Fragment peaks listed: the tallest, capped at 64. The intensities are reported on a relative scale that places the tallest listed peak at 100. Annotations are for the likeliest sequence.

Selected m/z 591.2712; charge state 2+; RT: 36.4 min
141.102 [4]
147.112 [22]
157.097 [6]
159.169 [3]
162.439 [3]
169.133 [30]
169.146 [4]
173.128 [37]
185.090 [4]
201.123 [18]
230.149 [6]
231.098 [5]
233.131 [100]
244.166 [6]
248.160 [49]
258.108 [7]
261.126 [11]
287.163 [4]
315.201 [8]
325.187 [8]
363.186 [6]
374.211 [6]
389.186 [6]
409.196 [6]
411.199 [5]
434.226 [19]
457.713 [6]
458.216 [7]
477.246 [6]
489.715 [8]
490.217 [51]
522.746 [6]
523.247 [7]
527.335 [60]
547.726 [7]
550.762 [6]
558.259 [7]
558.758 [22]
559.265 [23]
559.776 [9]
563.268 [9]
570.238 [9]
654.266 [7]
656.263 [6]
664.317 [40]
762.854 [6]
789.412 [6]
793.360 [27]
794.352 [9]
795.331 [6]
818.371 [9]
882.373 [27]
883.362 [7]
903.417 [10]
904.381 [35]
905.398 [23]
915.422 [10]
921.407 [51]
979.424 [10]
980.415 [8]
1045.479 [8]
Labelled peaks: y1 at 147.112, y2 at 248.160, y3 at 363.186, y4 at 434.226, y5 at 563.268, y6 at 664.317, y7 at 793.360, y8 at 921.407, b2 at 261.126, b3 at 389.186, y2-H2O at 230.149, y8-H2O at 903.417, y8-NH3 at 904.381, b3-CH4SO at 325.187, a2 at 233.131, internal ET at 231.098, internal QE at 258.108
Best candidate: M[+15.9949]IQETEADTK
Certainty: confident
Modifications: oxidation on M1 | Calculated mass: 1180.5282 Da | Explained intensity: 44% | Bonds covered: 8 of 9 | From protein: Ribonuclease Y 2 (rny2, Q6ML54) | Residues: 176-185 | Protein's organism: Bdellovibrio bacteriovorus | Neutral mass: 1180.528 Da | Order taken from the database: M1-I2

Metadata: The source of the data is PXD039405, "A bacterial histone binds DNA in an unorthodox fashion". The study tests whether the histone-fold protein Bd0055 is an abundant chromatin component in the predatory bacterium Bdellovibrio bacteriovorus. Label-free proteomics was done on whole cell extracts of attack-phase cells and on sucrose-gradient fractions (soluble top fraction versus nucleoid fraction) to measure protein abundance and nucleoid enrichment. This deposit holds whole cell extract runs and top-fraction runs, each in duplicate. enzyme=trypsin. Peptide fragmentation: HCD.